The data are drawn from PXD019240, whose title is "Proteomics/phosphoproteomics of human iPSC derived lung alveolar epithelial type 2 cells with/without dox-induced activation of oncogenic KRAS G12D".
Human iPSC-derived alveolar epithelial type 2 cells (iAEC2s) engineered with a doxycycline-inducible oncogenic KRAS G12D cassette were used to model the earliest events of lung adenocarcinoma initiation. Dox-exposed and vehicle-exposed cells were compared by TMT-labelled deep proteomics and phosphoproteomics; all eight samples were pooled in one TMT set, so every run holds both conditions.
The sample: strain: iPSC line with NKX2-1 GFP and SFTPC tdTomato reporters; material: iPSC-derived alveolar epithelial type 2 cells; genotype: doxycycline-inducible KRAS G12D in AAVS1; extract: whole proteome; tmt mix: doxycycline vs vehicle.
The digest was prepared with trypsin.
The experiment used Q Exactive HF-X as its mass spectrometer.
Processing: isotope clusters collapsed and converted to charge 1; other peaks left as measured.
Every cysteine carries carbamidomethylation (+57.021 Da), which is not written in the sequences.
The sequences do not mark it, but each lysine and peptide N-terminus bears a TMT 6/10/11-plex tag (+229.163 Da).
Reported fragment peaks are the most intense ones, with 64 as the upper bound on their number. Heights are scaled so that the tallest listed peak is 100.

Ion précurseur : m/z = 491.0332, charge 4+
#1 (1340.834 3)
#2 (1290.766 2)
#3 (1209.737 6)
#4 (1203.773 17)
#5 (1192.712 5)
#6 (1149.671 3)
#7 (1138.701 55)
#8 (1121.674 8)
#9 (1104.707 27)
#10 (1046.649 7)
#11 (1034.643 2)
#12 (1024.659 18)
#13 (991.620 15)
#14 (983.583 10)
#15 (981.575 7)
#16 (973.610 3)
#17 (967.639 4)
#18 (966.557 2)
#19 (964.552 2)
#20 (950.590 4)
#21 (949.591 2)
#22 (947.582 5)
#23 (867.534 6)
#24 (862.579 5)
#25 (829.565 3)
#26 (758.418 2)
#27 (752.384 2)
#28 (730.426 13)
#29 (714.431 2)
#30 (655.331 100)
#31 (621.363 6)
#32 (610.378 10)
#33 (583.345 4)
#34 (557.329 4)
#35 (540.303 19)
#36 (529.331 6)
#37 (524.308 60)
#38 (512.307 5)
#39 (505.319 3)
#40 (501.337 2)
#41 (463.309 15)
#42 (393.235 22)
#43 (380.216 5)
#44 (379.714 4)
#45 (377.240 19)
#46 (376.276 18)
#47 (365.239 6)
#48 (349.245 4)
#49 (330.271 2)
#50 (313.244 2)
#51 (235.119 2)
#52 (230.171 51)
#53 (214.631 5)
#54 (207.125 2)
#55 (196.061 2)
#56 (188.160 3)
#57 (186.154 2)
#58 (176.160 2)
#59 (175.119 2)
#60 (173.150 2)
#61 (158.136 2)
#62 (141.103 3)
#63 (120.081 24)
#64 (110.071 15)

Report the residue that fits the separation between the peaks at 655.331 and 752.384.
Observed 97.053, residue mass 97.053, matched to proline (P).

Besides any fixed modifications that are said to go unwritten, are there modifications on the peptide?
No.

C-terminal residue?
K, that is, lysine.

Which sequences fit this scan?
YFDPANGKFSK
Assignment confidence: 99%

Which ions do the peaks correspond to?
376.28 -> y1, 463.31 -> y2, 610.38 -> y3, 967.64 -> y4, 1024.66 -> y5, 1138.70 -> y6, 1209.74 -> y7, 393.24 -> b1, 540.30 -> b2, 655.33 -> b3, 752.38 -> b4, 1121.67 -> y6-NH3, 1192.71 -> y7-NH3, 365.24 -> a1, 512.31 -> a2, 529.33 -> int NGK, 120.08 -> F immonium, 230.17 -> tag ion

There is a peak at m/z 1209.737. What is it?
Assignment for m/z 1209.737: y7, i.e. the last 7 residues (ANGKFSK), charge 1+.

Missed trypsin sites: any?
1 missed, following K8.